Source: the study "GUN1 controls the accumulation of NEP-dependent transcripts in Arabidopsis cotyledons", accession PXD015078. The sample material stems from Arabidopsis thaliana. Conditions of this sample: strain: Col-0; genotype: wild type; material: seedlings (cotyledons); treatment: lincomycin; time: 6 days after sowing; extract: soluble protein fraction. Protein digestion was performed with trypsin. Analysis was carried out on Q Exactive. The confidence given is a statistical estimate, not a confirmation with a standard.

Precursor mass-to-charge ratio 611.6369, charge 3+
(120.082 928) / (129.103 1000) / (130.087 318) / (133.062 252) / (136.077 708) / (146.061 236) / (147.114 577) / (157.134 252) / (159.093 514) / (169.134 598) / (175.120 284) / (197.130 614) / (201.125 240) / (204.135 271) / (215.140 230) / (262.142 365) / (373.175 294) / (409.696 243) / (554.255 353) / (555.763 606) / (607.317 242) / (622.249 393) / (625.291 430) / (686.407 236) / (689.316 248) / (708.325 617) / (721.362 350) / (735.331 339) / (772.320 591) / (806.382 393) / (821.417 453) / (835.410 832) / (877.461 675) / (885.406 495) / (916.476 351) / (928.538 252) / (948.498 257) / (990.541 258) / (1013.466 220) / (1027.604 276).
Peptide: LGHEGLNNLLM(+15.99)AYEDK, confident
Theoretical neutral mass: 1831.8774 Da
Precursor error: +6.2 ppm
Matched intensity: 46%
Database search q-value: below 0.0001
Measured neutral mass: 1831.889 Da
Order not shown by the fragments: L1-L6, Y13-E14
Assignments: 129.103 -> y(1)-H2O, 130.087 -> y(1)-NH3, 136.077 -> immonium Y, 147.114 -> y(1), 262.142 -> y(2), 373.175 -> y(3)-H2O, 409.696 -> b(8)-NH3++, 554.255 -> y(4), 607.317 -> b(6), 625.291 -> y(5), 708.325 -> y(6)-CH4SO, 721.362 -> b(7), 772.320 -> y(6), 835.410 -> b(8), 885.406 -> y(7), 948.498 -> b(9)